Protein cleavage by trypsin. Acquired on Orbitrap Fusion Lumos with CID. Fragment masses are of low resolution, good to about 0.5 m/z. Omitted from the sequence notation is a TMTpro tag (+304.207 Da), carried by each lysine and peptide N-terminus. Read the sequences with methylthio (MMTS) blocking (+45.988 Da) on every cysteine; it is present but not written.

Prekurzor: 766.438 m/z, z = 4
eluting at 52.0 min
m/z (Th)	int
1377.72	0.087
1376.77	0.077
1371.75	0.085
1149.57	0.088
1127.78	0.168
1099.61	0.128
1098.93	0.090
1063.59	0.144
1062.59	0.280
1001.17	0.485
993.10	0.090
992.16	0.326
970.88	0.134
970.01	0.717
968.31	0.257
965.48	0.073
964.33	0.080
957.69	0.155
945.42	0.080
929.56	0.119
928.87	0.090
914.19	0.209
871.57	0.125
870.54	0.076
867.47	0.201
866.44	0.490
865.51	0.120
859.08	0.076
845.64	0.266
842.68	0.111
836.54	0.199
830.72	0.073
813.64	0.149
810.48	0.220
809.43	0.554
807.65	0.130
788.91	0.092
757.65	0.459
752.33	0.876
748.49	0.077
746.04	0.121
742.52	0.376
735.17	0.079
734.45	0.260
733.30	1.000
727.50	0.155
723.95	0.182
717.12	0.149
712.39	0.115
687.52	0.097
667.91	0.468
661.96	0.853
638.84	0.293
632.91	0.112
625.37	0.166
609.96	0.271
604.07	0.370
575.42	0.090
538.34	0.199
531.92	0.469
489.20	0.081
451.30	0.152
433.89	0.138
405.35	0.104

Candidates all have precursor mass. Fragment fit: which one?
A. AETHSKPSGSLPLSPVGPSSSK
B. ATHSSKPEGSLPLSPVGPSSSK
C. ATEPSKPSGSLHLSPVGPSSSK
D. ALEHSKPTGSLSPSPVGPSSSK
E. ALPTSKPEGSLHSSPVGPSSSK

The answer is ALPTSKPEGSLHSSPVGPSSSK, option E.

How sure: confident
What each peak is: 451.30: y1 +K, 538.34: y2 +S, 625.37: y3 +S, 712.39: y4 +S, 809.43: y5 +P, 405.35: y5++, 866.44: y6 +G, 433.89: y6++, 1062.59: y8 +PV, 531.92: y8++, 1149.57: y9 +S, 575.42: y9++, 928.87: y16++, 859.08: y20+++, 489.20: b2 +AL, 604.07: b6++, 717.12: b8++ +PE, 788.91: b10++ +GS, 845.64: b11++ +L, 914.19: b12++ +H, 957.69: b13++ +S, 638.84: b13+++, 1001.17: b14++ +S, 667.91: b14+++, 1099.61: b16++ +PV, 733.30: b16+++, 1127.78: b17++ +G, 752.33: b17+++, 813.64: b19+++ +PS, 842.68: b20+++ +S, 735.17: y12-H2O++, 992.16: b14-H2O++, 687.52: y11++ or b4, 836.54: b11-H2O++ or b20-H2O+++, 871.57: y15-H2O++ or b21+++, 810.48: y5 13C, 867.47: y6 13C, 1063.59: y8 13C